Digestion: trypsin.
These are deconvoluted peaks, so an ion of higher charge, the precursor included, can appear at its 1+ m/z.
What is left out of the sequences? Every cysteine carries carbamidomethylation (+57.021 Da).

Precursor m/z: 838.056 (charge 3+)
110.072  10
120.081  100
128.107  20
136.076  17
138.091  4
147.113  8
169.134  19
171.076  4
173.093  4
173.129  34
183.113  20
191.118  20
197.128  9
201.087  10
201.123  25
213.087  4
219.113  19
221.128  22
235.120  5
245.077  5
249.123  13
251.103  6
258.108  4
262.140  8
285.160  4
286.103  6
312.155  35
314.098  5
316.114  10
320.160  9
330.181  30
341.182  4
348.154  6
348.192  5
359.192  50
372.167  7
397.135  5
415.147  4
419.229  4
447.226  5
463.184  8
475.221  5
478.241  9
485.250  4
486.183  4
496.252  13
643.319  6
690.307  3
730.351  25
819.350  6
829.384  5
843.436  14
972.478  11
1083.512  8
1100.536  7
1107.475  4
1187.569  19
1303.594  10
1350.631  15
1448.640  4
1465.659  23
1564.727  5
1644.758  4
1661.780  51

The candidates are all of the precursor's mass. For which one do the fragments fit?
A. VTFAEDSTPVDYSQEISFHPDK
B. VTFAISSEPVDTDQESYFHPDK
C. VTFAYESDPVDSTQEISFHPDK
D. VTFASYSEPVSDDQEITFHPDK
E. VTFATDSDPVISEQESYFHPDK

A - VTFAEDSTPVDYSQEISFHPDK. b and y ion matches: 17 for A, 8 for B, 12 for C, 8 for D and 8 for E.

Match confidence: 99%
Fragment matches: 110.072 (imm. H); 120.081 (imm. F); 136.076 (imm. Y); 147.113 (y1); 169.134 (int PV-CO); 173.093 (int AE-CO); 173.129 (a2); 183.113 (b2-H2O); 191.118 (int FA-CO); 197.128 (int PV); 201.087 (int AE); 201.123 (b2); 213.087 (int PD); 219.113 (int FA); 221.128 (int TF-CO); 235.120 (int HP); 245.077 (int ED); 249.123 (int TF); 251.103 (int YS); 258.108 (int QE); 262.140 (y2); 312.155 (int PVD); 316.114 (int AED); 320.160 (int TFA); 330.181 (b3-H2O); 341.182 (y3-H2O); 348.154 (int FAE); 348.192 (b3); 359.192 (y3); 372.167 (int SFH); 419.229 (b4); 463.184 (int FAED); 475.221 (int PVDY); 478.241 (y4-H2O); 485.250 (int ISFH); 496.252 (y4); 643.319 (y5); 690.307 (int PVDYSQ); 730.351 (y6); 843.436 (y7); 972.478 (y8); 1083.512 (y9-NH3); 1100.536 (y9); 1187.569 (y10); 1350.631 (y11); 1448.640 (y12-NH3); 1465.659 (y12); 1564.727 (y13); 1644.758 (y14-NH3); 1661.780 (y14)